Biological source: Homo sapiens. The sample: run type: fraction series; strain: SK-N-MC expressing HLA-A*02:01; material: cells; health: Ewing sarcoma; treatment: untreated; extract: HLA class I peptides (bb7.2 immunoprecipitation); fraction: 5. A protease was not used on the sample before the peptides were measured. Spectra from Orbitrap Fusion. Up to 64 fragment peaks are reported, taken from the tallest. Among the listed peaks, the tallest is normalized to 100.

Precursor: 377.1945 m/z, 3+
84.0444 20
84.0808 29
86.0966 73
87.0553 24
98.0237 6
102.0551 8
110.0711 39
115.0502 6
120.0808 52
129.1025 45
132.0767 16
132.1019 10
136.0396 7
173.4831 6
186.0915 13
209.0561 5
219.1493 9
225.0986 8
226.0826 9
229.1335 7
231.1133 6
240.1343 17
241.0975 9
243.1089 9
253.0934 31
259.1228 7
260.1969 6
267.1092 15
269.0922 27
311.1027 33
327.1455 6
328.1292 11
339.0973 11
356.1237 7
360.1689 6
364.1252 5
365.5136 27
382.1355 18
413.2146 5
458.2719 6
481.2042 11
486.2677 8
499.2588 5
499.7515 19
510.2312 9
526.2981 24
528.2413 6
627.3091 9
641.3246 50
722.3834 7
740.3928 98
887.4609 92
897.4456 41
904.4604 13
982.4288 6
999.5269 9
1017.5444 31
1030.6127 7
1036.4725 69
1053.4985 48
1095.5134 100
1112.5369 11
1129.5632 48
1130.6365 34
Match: NQFVDHEKI
Probability: 99%
Modifications: none
Elemental formula: C50H76N14O16
Calculated mass: 1128.5564 Da
Mass error: +4.7 ppm
Order not shown by the fragments: N1-Q2, H6-E7
Peak annotations: 740.3928 y6 | 887.4609 y7 | 86.0966 imm L/I | 120.0808 imm F | 641.3246 y5 | 1129.5632 precursor | 110.0711 imm H | 84.0808 imm K-NH3 | 87.0553 a1 | 526.2981 y4 | 84.0444 imm E-H2O | 499.7515 y8-NH3^2 | 382.1355 int. DHE | 481.2042 int. VDHE | 132.1019 y1 | 226.0826 b2-NH3 | 243.1089 b2 | 510.2312 int. DHEK | 225.0986 b2-H2O | 102.0551 imm E | 722.3834 y6-H2O | 260.1969 y2 | 499.2588 y8-H2O^2 | 364.1252 int. DHE-H2O